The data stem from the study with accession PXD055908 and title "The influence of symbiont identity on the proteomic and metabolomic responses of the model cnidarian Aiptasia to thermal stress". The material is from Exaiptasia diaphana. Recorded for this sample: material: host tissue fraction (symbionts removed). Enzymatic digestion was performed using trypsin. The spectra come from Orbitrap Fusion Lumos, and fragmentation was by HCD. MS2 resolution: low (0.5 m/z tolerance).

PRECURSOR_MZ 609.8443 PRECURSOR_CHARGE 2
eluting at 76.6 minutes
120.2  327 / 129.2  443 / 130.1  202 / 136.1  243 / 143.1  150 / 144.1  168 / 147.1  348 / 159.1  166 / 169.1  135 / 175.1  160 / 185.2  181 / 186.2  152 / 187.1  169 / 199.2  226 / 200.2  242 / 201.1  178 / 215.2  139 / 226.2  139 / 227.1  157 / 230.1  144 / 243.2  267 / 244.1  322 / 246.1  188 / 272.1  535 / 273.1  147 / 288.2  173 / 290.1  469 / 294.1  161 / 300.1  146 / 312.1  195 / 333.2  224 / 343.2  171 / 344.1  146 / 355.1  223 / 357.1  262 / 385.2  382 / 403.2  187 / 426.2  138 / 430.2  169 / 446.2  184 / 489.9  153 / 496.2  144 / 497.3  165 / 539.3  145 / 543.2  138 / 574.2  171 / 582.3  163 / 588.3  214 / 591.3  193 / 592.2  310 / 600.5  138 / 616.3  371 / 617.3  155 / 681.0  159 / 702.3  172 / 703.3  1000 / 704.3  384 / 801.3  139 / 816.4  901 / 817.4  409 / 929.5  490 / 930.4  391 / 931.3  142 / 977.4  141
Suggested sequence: EC[+57.0215]ILSGLLSVK (very strong, 99%)
PTMs: carbamidomethylation on C2; Chemical formula: C53H95N13O17S; Calculated monoisotopic mass: 1217.6690 Da; Error: +4.2 ppm; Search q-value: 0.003; Measured neutral mass: 1217.674 Da
Assignments:
| m/z | ion |
|---|---|
| 147.1 | y1 |
| 246.1 | y2 |
| 272.1 | b2-H2O |
| 290.1 | b2 |
| 333.2 | y3 |
| 385.2 | b3-H2O |
| 403.2 | b3 |
| 446.2 | y4 |
| 616.3 | y6 |
| 617.3 | y6 M+1 |
| 703.3 | y7 |
| 704.3 | y7 M+1 |
| 816.4 | y8 |
| 817.4 | y8 M+1 |
| 929.5 | y9 |